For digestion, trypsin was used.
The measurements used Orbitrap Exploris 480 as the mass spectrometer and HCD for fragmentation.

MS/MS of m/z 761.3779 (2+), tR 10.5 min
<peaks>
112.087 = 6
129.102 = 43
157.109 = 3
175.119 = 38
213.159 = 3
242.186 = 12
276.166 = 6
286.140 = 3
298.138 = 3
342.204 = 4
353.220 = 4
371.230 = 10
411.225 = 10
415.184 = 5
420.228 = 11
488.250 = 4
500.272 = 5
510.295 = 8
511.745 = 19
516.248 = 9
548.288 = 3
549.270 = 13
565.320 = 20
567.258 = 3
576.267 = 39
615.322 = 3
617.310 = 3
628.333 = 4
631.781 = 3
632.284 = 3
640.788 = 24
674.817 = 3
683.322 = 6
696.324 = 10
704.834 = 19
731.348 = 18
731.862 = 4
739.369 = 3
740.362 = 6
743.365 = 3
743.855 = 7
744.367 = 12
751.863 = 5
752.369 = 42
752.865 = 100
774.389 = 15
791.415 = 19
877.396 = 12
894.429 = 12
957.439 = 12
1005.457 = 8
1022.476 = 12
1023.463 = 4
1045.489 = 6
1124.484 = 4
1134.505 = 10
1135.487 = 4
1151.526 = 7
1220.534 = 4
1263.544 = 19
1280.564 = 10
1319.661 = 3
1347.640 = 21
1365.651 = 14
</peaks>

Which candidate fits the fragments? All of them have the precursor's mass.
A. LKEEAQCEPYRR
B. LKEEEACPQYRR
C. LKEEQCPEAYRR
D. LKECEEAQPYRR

Answer C: LKEEQCPEAYRR. Per candidate, the matched b and y ions number 12 for A, 12 for B, 18 for C and 9 for D.

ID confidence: very strong, 99%
Interpreted peaks: y(1) (175.119), y(4) (565.320), y(6) (791.415), y(7) (894.429), y(8) (1022.476), y(8) 2+ (511.745), y(9) (1151.526), y(9) 2+ (576.267), y(10) (1280.564), y(10) 2+ (640.788), y(11) 2+ (704.834), b(2) (242.186), b(3) (371.230), b(4) (500.272), b(5) (628.333), b(6) (731.348), b(8) (957.439), b(11) (1347.640), y(1)-H2O (157.109), y(4)-NH3 (548.288), y(6)-NH3 (774.389), y(7)-NH3 (877.396), y(8)-NH3 (1005.457), y(9)-NH3 (1134.505), y(9)-H2O 2+ (567.258), y(10)-NH3 (1263.544), y(10)-H2O 2+ (631.781), y(10)-NH3 2+ (632.284), y(11)-NH3 2+ (696.324), b(3)-H2O (353.220), p-H2O 2+ (752.369), p-NH3 2+ (752.865), internal PEA (298.138), imm R-NH3 (112.087)